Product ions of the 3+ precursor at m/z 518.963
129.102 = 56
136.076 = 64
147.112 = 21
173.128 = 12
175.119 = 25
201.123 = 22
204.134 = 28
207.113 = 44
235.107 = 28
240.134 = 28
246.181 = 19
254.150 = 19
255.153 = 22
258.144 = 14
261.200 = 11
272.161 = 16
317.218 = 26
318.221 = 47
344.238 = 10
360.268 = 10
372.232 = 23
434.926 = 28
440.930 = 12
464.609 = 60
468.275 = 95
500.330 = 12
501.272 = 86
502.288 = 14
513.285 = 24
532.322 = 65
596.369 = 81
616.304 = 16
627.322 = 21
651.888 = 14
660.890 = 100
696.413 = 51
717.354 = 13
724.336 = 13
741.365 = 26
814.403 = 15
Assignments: 175.12 = y1, 468.28 = y8^2, 532.32 = y9^2, 596.37 = y10^2, 660.89 = y11^2, 440.93 = y11^3, 696.41 = y12^2, 464.61 = y12^3, 235.11 = b2, 651.89 = y11-H2O^2, 207.11 = a2, 513.29 = parent-NH3^3, 240.13 = int EK-H2O, 258.14 = int EK, 136.08 = imm Y
Best hit: YAEKKPAPRPLER (99%)
PTMs: none
Calculated mass: 1553.8678 Da
Protein match: Thioredoxin domain (Amuc_1967, B2UNR4)
Taxon: Akkermansia muciniphila
Residues whose order the peaks leave open: P6-E12

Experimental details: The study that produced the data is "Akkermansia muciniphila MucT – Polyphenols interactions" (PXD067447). Taxonomy: Akkermansia muciniphila ATCC BAA-835. Conditions of this sample: strain: MucT (ATCC BAA-835); material: cells; medium: basal medium; treatment: vehicle control; time: 21 h. Protein cleavage by trypsin. Instrument: Orbitrap Exploris 480; fragmentation: HCD.